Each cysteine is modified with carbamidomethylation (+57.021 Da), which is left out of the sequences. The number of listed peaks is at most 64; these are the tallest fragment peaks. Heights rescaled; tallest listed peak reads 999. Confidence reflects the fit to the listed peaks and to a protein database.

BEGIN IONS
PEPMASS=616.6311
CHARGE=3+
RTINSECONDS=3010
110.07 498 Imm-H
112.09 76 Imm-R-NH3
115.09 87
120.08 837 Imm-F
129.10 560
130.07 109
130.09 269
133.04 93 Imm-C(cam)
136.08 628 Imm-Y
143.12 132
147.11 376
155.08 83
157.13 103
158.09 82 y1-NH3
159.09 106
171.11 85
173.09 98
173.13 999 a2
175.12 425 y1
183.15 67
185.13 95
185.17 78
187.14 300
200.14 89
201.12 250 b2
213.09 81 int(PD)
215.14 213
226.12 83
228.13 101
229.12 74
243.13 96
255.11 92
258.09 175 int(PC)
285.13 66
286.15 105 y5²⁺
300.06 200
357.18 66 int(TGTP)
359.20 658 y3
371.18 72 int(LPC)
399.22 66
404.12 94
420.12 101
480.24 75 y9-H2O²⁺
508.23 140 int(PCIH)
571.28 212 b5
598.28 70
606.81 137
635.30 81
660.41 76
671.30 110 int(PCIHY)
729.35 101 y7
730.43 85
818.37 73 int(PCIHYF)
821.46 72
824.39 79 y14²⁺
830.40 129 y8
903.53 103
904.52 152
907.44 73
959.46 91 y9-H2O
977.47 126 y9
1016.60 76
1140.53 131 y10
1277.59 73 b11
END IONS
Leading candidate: SLPCIHYFTGTPDPSR
Match confidence: very high
Calculated mass: 1846.8672 Da | Error: +2.3 ppm | Share of listed intensity explained: 57% | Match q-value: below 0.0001 | Protein: Secernin 1 (SCRN1, A0A5F9CBZ6) | Position in protein: 287-302 | Organism: Oryctolagus cuniculus | Neutral mass: 1846.871 Da | Order not fixed by the main ion series: S1-L2, P3-I5, G10-T11, P12-D13, P14-S15

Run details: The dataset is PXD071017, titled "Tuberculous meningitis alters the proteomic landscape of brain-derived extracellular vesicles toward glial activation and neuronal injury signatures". Species: Oryctolagus cuniculus. Proteins were proteolysed with trypsin. Recorded on Orbitrap Exploris 240.